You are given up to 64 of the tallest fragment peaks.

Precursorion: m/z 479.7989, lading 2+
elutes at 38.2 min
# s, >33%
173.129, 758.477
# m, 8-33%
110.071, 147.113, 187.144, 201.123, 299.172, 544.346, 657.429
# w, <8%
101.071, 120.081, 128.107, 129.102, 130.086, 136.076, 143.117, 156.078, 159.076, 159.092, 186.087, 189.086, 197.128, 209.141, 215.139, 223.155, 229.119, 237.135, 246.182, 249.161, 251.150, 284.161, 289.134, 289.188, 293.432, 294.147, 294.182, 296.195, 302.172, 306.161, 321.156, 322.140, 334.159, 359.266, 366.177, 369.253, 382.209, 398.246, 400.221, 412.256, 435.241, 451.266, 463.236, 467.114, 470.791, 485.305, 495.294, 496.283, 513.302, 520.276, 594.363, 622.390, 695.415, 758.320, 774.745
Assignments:
101.071,immonium Q
129.102,y1-H2O
130.086,y1-NH3
147.113,y1
173.129,a2
186.087,internal GQ
187.144,internal IT-CO
197.128,internal IT-H2O
201.123,b2
215.139,internal IT
246.182,y2
284.161,b3-H2O
299.172,internal LGQ
302.172,b3
359.266,y3
400.221,internal TLGQ
412.256,internal LGQL
470.791,precursor-H2O++
544.346,y5
657.429,y6
695.415,b7-H2O
758.477,y7
Peptide call: SITLGQLVK
Probability correct: 0.99
Modifications: none
Formula: C43H79N11O13
Monoisotopic mass: 957.5859 Da
Share of listed intensity explained: 71%
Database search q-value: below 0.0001
Protein: Sorting assembly machinery 50 kDa subunit (SAM50, P53969)
Organism: Saccharomyces cerevisiae
Order taken from the database: S1-I2, G5-Q6

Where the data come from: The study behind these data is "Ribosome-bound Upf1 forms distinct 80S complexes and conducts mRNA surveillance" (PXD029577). Sample source (organism): Saccharomyces cerevisiae. The study asks when and how the nonsense-mediated mRNA decay factors Upf1, Upf2 and Upf3 associate with ribosomes in yeast. FLAG-tagged wild-type and mutant Upf proteins were immunopurified with their bound ribosomes, and the input and immunopurified ribosome fractions were analysed by mass spectrometry. Biological triplicates of each strain were measured in technical triplicate. Sample details: method: Orbitrap Fusion Lumos, C-terminal FLAG tag dataset. Cleaved with trypsin.